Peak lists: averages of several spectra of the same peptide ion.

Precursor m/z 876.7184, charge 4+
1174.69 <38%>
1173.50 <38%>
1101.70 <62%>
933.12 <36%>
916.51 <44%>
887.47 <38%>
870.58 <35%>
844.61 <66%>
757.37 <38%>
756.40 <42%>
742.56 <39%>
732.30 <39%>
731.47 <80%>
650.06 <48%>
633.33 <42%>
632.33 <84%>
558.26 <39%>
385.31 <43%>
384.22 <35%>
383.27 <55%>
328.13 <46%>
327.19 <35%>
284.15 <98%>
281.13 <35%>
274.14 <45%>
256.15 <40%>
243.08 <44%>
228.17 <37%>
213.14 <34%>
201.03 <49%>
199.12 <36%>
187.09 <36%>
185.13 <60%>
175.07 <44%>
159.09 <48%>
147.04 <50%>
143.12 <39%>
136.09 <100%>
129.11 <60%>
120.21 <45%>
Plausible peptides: {"GILVVGESGLFTPDDVAYVQN[Deamidated]AGVSAVLVGESLVK": "speculative", "GILVVGESGLFTPDDVAYVQ[Deamidated]NAGVSAVLVGESLVK": "speculative"}
Annotated peaks (best match):
* 136.09 = imm. Y
* 284.15 = b(3)
* 632.33 = y(6)
* 731.47 = y(7)
* 844.61 = y(8)
* 1101.70 = y(11)
* 129.11 = y(1)-H2O
* 383.27 = b(4)
* 147.04 = y(1)
* 120.21 = imm. F
* 633.33 = y(6) isotope
* 256.15 = a(3)
* 732.30 = y(7) isotope
* 143.12 = a(2)
* 228.17 = y(2)-H2O

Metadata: The sample was sourced from Zea mays. MS2 fragmentation method: HCD. MS2 resolution: low (0.5 m/z tolerance).